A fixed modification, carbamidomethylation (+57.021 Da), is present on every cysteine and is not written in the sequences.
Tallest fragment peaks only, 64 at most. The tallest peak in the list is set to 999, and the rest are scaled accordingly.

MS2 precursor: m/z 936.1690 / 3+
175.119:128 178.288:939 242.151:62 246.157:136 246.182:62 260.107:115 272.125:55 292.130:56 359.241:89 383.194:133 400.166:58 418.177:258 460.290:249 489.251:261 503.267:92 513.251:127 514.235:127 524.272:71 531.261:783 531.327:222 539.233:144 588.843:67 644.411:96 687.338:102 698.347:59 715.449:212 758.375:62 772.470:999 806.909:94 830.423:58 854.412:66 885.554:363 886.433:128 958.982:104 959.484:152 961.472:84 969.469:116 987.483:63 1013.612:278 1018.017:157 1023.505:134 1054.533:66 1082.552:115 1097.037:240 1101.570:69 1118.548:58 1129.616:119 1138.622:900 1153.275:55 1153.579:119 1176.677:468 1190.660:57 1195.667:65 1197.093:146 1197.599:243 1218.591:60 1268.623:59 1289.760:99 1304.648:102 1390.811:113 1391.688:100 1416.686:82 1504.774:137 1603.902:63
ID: SAMQLPPETVYAQTLYQIGALATIAR
How sure: 99%
Runners-up: none
Modifications: none; Error: +4.2 ppm; Bonds covered: 17 of 25; Protein match: 5-oxoprolinase subunit A (pxpA, P75746); Residues: 69-94; Organism: Escherichia coli; Measured neutral mass: 2805.485 Da; Stretches of unproven order: S1-Q4, P6-E8, T9-V10, Y11-Q13
Annotated peaks: y1 (175.119), int QL (242.151), y2 (246.157), int MQ (260.107), int YQ (292.130), y3 (359.241), b4-H2O (400.166), b4 (418.177), y4 (460.290), a5 (503.267), b5-H2O (513.251), b5-NH3 (514.235), int PPETV (524.272), b5 (531.261), y5 (531.327), y11++ (588.843), y6 (644.411), int PPETVY (687.338), y7 (715.449), y8 (772.470), b8 (854.412), y9 (885.554), y10 (1013.612), b10 (1054.533), y21-H2O++ (1129.616), y21++ (1138.622), y11 (1176.677), y12 (1289.760), y13 (1390.811), b13 (1416.686)

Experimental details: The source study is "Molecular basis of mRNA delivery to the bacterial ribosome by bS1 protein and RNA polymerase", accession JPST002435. Sample source (organism): Escherichia coli. Protein cleavage by trypsin. Which instrument and fragmentation? Orbitrap Fusion Lumos and HCD.